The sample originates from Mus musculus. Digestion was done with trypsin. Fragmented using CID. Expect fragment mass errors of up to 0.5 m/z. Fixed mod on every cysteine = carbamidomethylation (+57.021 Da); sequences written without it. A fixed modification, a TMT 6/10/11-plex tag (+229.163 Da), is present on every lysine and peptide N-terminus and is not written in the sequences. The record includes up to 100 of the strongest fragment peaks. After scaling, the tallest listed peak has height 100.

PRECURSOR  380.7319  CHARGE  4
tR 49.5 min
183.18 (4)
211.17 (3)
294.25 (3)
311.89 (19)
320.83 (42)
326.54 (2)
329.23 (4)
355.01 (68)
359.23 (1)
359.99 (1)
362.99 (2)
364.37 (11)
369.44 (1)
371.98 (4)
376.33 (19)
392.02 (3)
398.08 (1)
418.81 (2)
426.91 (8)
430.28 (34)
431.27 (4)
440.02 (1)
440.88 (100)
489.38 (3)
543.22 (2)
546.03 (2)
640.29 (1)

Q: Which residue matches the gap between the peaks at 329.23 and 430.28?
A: Taking the difference yields 101.05, in agreement with threonine (T), residue mass 101.05.

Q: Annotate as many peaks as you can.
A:
329.23  y3 +GPR
430.28  y4 +T
320.83  y6^2+ +PL
440.88  b5^2+
489.38  b6^2+ +P
364.37  b7^3+ +L
311.89  y6-H2O^2+
376.33  precursor-H2O^4+
431.27  y4 isotope

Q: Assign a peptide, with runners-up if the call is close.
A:
  RFPLHPLTGPR - 0.99